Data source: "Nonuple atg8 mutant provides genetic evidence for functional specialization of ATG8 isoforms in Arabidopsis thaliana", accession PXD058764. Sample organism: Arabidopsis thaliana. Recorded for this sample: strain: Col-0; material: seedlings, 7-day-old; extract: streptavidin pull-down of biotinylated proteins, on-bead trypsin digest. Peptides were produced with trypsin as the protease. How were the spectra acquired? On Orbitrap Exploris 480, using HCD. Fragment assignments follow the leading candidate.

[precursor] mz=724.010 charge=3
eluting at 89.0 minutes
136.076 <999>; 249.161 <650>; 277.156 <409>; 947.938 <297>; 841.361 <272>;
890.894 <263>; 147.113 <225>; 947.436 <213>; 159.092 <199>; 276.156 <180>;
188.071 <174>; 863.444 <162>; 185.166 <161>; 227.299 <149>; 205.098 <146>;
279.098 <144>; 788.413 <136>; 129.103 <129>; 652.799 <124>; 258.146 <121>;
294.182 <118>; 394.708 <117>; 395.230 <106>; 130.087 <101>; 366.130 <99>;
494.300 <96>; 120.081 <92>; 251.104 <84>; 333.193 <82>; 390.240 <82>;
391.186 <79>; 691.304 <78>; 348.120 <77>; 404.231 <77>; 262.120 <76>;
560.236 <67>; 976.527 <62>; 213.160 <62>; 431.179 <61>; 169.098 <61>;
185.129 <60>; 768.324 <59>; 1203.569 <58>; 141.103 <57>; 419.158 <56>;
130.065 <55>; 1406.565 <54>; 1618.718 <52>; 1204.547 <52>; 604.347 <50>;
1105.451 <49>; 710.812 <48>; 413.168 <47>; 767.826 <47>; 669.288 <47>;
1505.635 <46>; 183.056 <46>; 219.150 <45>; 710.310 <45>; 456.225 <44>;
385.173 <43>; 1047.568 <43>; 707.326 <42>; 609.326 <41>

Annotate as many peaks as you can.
{"y1 +K": 147.113, "y2 +E": 276.156, "y3 +D": 391.186, "y5 +NW": 691.304, "y10++": 652.799, "y11++ +D": 710.310, "y12++ +D": 767.826, "y13++ +F": 841.361, "y14++ +V": 890.894, "y15++ +I": 947.436, "b2 +YL": 277.156, "b3 +I": 390.240, "b15++": 947.938, "y1-H2O": 129.103, "y1-NH3": 130.087, "y2-H2O": 258.146, "y4-NH3": 560.236, "a2": 249.161, "internal IV-CO": 185.166, "internal IV": 213.160, "F immonium": 120.081, "Y immonium": 136.076, "W immonium": 159.092, "y11++ isotope": 710.812, "y12++ isotope": 768.324}

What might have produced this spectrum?
YLIVFDDVRENDNWDEK - near certain

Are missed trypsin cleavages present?
Missed cleavage count: 1; located after R9.